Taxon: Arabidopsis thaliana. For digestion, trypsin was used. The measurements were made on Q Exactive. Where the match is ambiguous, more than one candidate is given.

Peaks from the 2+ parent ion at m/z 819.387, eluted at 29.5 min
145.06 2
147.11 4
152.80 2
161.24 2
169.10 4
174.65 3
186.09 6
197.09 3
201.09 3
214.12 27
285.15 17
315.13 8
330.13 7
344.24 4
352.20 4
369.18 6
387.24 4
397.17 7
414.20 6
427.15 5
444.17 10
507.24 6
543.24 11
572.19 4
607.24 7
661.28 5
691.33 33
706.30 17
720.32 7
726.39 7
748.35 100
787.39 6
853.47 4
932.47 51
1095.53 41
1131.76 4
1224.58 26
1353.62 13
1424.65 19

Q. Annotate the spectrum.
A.
y1	147.11
y5	507.24
y7	691.33
y8	748.35
y10	932.47
y11	1095.53
y12	1224.58
y13	1353.62
y14	1424.65
b2	214.12
b3	285.15
b4	414.20
b5	543.24
b6	706.30
b2-17	197.09
b4-17	397.17
NA internal	186.09
AE internal	201.09
NAE internal	315.13
AEE internal	330.13
NAEE internal	444.17

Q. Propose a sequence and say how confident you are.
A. VNAEEYIAGPSSSADK (0.99)

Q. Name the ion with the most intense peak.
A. Ion y8 is the peak at m/z 748.35: the last 8 residues (GPSSSADK), charge 1+.

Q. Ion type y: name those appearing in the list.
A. y1, y5, y7, y8, y10, y11, y12, y13 and y14.

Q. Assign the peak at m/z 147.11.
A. The signal at m/z 147.11 corresponds to y1, namely the last residue (K), charge 1+.